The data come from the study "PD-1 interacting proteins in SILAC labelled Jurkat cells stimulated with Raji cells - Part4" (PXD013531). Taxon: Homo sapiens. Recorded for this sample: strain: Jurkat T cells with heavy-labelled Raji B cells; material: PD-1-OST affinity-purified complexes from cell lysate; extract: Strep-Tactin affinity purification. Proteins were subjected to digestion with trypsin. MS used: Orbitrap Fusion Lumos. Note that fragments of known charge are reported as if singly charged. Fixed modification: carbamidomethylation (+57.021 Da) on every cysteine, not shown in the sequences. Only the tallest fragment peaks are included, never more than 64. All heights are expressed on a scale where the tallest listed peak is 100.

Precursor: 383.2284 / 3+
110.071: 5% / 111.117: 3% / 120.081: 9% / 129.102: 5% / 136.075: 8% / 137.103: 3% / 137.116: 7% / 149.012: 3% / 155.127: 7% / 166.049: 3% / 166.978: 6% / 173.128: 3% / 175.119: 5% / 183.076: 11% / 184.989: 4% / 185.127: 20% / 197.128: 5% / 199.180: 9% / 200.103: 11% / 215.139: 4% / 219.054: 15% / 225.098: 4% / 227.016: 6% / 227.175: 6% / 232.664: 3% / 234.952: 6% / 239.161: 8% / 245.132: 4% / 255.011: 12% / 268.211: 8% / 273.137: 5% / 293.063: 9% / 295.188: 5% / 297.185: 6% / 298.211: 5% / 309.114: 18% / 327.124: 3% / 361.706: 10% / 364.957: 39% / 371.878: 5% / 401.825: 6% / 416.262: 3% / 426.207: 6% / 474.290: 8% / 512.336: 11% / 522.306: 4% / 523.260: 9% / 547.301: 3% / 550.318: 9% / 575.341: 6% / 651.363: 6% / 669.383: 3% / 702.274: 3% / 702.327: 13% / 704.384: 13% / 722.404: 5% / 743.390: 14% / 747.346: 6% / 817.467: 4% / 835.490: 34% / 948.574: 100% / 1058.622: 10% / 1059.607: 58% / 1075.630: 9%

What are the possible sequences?
  AQLLEELR[+10.0083]R[+10.0083] (near certain, 99%)

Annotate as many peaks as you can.
| m/z | ion |
|---|---|
| 183.076 | b2-17 |
| 185.127 | y1 |
| 199.180 | int. LL-28 |
| 200.103 | b2 |
| 227.175 | int. LL |
| 232.664 | y3^2 |
| 297.185 | y4^2 |
| 361.706 | y5^2 |
| 722.404 | y5 |
| 835.490 | y6 |
| 948.574 | y7 |
| 1058.622 | y8-18 |
| 1059.607 | y8-17 |

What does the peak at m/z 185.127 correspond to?
The peak at m/z 185.127 is y1: the last residue (R), charge 1+.

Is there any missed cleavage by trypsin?
Zero.

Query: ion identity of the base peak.
At m/z 948.574: y7, corresponding to the last 7 residues (LLEELRR), charge 1+.